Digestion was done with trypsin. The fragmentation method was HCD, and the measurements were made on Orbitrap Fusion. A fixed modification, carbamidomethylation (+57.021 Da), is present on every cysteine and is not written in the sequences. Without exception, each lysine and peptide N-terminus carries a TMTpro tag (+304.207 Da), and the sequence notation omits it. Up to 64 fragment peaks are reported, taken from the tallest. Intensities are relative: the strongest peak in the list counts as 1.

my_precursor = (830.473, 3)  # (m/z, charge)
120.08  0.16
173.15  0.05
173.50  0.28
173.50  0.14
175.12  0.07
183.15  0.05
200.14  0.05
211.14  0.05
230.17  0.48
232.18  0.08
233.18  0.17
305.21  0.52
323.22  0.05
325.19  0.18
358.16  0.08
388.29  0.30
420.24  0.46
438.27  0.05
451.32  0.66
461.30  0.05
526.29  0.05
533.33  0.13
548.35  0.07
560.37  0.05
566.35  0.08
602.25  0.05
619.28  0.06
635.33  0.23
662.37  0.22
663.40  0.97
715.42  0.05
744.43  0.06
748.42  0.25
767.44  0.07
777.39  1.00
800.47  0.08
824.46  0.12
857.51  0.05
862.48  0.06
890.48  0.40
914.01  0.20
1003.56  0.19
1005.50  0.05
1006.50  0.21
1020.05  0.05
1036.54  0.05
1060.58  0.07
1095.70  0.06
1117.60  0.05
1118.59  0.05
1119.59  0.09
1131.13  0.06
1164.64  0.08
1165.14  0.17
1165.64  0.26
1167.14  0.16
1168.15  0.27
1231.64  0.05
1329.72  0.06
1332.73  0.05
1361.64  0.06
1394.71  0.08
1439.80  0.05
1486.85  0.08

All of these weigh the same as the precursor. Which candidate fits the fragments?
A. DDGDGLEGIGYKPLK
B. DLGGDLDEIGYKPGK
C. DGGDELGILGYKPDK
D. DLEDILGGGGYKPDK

D, peptide DLEDILGGGGYKPDK. b and y ion matches: 3 for A, 4 for B, 10 for C and 20 for D.

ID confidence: confident, 99%
Labelled peaks: tag ion (305.21), internal-LED (358.16), b1 (420.24), y1 (451.32), b2 (533.33), y4²⁺ (548.35), y2 (566.35), b3 (662.37), y3 (663.40), y8²⁺ (715.42), b4 (777.39), y10²⁺ (800.47), a5 (862.48), b5 (890.48), b12²⁺ (914.01), b6 (1003.56), b14²⁺ (1020.05), b7 (1060.58), y4 (1095.70), b8 (1117.60), b10 (1231.64), b11 (1394.71), y9 (1486.85)